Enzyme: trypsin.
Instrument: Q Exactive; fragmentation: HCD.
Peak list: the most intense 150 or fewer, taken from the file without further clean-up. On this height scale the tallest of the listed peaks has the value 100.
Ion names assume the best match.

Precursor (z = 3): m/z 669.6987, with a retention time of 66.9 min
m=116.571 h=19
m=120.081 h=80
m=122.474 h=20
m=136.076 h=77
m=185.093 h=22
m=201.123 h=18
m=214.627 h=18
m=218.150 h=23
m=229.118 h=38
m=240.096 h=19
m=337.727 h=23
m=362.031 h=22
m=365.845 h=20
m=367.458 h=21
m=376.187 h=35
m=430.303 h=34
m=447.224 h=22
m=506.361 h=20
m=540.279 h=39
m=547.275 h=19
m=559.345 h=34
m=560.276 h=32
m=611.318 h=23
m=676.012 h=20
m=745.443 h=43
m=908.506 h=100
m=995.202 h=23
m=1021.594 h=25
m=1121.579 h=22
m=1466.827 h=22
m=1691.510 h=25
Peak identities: 218.150: y2; 430.303: y4; 559.345: y5; 745.443: y7; 908.506: y8; 1021.594: y9; 229.118: b2; 376.187: b3; 447.224: b4; 201.123: a2; 185.093: PS internal; 540.279: PSLGNA internal; 120.081: immonium F; 136.076: immonium Y
Call: LDFAPSLGNAIYSVELVAK, confident
PTMs: none
Intensity explained: 62%
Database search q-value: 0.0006
Observed mass: 2006.074 Da
Stretches of unproven order: L1-D2, P5-A10, S13-V14, L16-V17, A18-K19